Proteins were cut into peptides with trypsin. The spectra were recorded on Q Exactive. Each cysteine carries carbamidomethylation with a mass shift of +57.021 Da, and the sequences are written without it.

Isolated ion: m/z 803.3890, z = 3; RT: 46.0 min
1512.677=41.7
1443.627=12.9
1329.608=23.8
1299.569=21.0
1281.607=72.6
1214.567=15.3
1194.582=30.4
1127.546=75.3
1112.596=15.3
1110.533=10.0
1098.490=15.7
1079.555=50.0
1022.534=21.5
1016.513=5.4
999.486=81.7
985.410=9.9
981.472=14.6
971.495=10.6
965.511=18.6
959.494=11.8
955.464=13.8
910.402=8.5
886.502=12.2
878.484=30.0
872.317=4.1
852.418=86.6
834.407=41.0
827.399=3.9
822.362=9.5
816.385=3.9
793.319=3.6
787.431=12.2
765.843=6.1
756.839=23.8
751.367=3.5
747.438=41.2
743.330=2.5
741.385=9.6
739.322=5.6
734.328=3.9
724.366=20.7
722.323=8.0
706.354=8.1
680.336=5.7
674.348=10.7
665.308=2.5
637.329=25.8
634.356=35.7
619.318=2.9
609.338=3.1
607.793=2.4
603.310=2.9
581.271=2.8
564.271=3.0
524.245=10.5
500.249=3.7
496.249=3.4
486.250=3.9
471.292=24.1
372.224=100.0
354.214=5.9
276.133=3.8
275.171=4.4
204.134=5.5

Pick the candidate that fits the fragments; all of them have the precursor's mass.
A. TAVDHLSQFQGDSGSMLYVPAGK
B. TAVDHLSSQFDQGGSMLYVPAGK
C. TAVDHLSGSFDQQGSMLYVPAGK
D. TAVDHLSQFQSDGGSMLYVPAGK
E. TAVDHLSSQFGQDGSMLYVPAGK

Answer: D

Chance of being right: 0.99
Fragment assignments: 204.134 y2, 275.171 y3, 276.133 QF internal, 354.214 y4-18, 372.224 y4, 471.292 y5, 496.249 a5, 500.249 b9^2, 524.245 b5, 564.271 b10^2, 607.793 b11^2, 609.338 a6, 619.318 b6-18, 634.356 y6, 637.329 b6, 665.308 b12^2, 706.354 b7-18, 722.323 b14^2, 724.366 b7, 747.438 y7, 756.839 b15-18^2, 765.843 b15^2, 822.362 b16-18^2, 834.407 b8-18, 852.418 b8, 878.484 y8, 965.511 y9, 971.495 a9, 981.472 b9-18, 999.486 b9, 1022.534 y10, 1079.555 y11, 1127.546 b10, 1194.582 y12, 1214.567 b11, 1281.607 y13, 1329.608 b12, 1512.677 b15-18